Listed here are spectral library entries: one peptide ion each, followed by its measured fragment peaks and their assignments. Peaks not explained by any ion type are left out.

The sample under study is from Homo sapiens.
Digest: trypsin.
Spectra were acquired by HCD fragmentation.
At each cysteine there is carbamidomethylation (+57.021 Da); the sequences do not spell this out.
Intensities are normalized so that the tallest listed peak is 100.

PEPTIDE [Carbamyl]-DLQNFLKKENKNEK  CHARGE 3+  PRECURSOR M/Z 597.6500
120.081 <23>[immonium F] 129.102 <100>[y1-H2O] 130.086 <21>[y1-NH3] 131.045 <24>[a1] 147.113 <38>[y1] 159.040 <35>[b1]
258.145 <16>[y2-H2O] 272.124 <35>[b2] 276.156 <14>[y2] 390.177 <13>[int. QNF] 390.198 <34>[y3] 500.282 <17>[y4-H2O]
509.289 <21>[y8++] 565.831 <19>[y9++] 632.338 <30>[y5] 639.365 <21>[y10++] 687.872 <25>[y11-NH3++] 696.387 <57>[y11++]
751.411 <19>[y12-H2O++] 751.905 <81>[y12-NH3++] 760.414 <41>[y12++] 761.377 <29>[y6] 816.957 <21>[y13++] 889.474 <53>[y7]
1017.567 <32>[y8] 1130.656 <17>[y9]
Posterior probability: 99%

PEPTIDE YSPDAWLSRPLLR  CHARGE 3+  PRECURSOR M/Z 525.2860
136.076 <41>[immonium Y] 159.091 <4>[immonium W] 173.128 <23>[int. LS-CO] 175.119 <13>[y1] 183.113 <5>[int. LS-H2O] 185.092 <5>[int. SP]
201.123 <18>[int. LS] 211.144 <3>[int. PL] 213.086 <9>[int. PD] 223.107 <28>[a2] 230.128 <11>[int. AW-CO] 251.102 <11>[b2]
258.123 <16>[int. AW] 284.124 <5>[int. PDA] 427.783 <8>[y7++] 441.922 <43>[y11+++] 498.338 <6>[y4] 520.821 <11>[y8++]
556.339 <65>[y9++] 613.852 <50>[y10++] 653.871 <4>[y11-NH3++] 662.379 <100>[y11++] 705.894 <21>[y12++] 724.443 <5>[y6-NH3]
Posterior probability: 99%

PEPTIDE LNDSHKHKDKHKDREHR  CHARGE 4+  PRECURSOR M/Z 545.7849
175.119 <18>[y1] 200.139 <2>[a2] 211.107 <7>[b2-NH3] 225.098 <1>[int. SH] 228.134 <9>[b2] 266.161 <6>[int. HK]
299.163 <11>[y4++] 312.177 <12>[y2] 343.161 <2>[b3] 356.677 <1>[y5++] 369.203 <4>[y8+++] 450.244 <6>[y10+++]
480.751 <4>[b8++] 489.252 <8>[y7++] 495.930 <10>[y11+++] 517.513 <16>[y16++++] 517.763 <12>[y16++++ 13C] 529.260 <2>[b9-H2O++]
538.627 <2>[y12+++] 541.282 <9>[prec-H2O++++] 541.528 <36>[prec-NH3++++] 541.778 <40>[prec-NH3++++ 13C] 553.302 <25>[y8++] 584.314 <11>[y13+++]
597.320 <2>[y4] 602.311 <2>[b10++] 610.814 <14>[y9++] 613.324 <22>[y14+++] 623.653 <2>[b15+++] 623.986 <4>[b15+++ 13C]
651.667 <57>[y15+++] 669.341 <2>[b16+++] 674.861 <8>[y10++] 689.681 <100>[y16+++] 743.390 <19>[y11++] 792.403 <2>[b13++]
807.438 <8>[y12++]
Posterior probability: 99%